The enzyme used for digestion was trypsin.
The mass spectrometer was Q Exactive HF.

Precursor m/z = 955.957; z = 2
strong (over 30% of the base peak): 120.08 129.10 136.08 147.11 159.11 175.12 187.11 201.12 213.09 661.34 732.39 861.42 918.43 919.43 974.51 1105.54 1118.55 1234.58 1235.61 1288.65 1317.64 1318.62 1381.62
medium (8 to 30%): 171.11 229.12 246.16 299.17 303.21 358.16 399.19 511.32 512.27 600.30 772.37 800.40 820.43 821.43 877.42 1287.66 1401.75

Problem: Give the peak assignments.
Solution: 159.11 a2, 175.12 y1, 187.11 b2, 246.16 y2, 299.17 NIA internal, 399.19 b4-H2O, 512.27 b5-H2O, 661.34 y6, 732.39 y7, 861.42 y8, 974.51 y9, 1105.54 y10, 1234.58 y11, 1381.62 y12

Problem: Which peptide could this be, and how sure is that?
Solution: SVETLM(+15.99)EMIEAGMNIAR
Match probability: 99%
Other possibilities: -